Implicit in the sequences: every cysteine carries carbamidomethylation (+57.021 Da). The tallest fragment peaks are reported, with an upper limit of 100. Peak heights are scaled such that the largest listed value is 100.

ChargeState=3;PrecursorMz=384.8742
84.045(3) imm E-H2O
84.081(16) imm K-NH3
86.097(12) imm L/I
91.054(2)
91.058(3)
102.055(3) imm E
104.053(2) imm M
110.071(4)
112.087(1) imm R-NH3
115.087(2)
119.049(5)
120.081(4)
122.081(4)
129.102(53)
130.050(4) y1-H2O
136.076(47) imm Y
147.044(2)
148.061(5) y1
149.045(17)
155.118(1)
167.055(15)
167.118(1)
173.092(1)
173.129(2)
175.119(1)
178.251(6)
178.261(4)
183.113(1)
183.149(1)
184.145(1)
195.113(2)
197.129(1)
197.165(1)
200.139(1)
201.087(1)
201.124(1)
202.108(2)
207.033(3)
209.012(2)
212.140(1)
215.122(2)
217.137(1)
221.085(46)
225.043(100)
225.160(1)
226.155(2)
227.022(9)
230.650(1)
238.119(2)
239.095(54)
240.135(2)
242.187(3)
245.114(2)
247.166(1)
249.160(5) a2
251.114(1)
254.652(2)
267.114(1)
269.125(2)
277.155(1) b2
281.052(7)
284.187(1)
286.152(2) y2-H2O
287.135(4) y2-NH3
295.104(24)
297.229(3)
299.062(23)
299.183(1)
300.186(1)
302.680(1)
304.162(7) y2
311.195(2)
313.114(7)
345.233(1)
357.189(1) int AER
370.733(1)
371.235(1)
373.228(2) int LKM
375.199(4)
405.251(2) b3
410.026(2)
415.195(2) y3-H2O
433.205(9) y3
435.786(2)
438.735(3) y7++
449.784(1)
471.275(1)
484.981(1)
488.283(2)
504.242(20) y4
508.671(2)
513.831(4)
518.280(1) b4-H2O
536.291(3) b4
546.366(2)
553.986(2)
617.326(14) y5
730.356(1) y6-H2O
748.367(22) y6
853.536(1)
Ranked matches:
  YLKMLAERE (prob. 0.99)
Modified residues: none
Molecular formula: C51H85N13O15S
Calculated monoisotopic mass: 1151.6009 Da
Matched intensity: 29%
Backbone bonds with an ion: 7 of 8
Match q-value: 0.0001
Protein match: Nucleolar protein 12 (NOL12, Q9UGY1)

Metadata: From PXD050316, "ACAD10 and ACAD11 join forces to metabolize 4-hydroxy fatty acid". The sample was sourced from Homo sapiens. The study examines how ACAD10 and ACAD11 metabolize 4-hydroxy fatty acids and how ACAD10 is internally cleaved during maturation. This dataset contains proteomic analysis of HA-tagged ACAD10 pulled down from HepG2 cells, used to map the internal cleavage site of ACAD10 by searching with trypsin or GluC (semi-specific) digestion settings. Sample conditions: material: cell lysate affinity pull-down; extract: anti-HA pull-down. enzyme=Glu-C. Acquired on Orbitrap Fusion Lumos with HCD.